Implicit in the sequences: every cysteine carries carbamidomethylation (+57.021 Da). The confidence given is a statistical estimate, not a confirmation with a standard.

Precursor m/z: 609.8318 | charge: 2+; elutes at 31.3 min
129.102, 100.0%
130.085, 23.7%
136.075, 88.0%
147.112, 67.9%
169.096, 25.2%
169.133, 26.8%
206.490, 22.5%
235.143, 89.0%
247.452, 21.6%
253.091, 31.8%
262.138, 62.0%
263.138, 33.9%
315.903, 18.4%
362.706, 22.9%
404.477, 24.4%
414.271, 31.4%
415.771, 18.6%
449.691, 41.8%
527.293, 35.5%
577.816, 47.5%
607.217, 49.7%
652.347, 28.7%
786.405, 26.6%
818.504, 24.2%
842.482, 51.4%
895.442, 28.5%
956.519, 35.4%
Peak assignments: 147.112 [y1 +K], 414.271 [y4 +PVA], 842.482 [y8], 956.519 [y9 +N], 263.138 [b2 +YV], 129.102 [y1-H2O], 130.085 [y1-NH3], 235.143 [a2], 136.075 [imm Y]
Best candidate: YVNPVMTPVAK
Match probability: 90%
Runners-up: nothing close
Mods: none | Error: +1.0 ppm | Order taken from the database: Y1-V2, P4-T7, P8-A10

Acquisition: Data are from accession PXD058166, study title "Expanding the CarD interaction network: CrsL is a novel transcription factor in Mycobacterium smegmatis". Organism: Mycolicibacterium smegmatis. Experimental condition: material: cells; genotype: wild type (untagged); time: stationary phase (24 h); medium: Middlebrook 7H9 with 0.2% glycerol and 0.05% Tween 80; extract: anti-FLAG immunoprecipitation eluate. Cleaved with trypsin. Instrument and fragmentation method: Orbitrap Fusion Lumos, HCD.